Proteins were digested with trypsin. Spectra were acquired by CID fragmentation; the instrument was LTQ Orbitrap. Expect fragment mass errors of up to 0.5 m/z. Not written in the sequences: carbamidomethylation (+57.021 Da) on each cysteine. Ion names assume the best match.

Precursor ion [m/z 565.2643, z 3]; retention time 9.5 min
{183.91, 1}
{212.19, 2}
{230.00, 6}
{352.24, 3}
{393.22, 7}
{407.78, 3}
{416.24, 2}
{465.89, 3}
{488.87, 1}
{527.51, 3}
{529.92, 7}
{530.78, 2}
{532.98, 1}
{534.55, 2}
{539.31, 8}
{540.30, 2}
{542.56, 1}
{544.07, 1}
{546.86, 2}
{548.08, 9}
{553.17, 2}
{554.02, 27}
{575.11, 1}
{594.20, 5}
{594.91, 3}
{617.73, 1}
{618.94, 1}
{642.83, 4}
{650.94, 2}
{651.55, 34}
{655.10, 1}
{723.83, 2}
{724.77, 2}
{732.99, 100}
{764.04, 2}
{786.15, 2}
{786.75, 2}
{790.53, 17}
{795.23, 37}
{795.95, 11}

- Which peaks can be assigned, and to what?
  y6 2+ 352.24
y7 2+ 416.24
y8 2+ 465.89
y9 2+ 529.92
y10 2+ 594.20
y11 2+ 651.55
y12 2+ 732.99
y13 2+ 790.53
b2 230.00
b3 393.22

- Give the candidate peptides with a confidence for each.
  NDYNEQVQKENNAK, firm, 99%

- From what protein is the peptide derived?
  Serine/threonine protein kinase (Amuc_0196, B2UM91), residues 320 to 333.

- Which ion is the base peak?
  m/z 732.99 is identified as y12 2+, representing the last 12 residues (YNEQVQKENNAK), charge 2+.

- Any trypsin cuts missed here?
  Yes; the enzyme missed 1, after K9.

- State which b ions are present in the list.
  b2 and b3.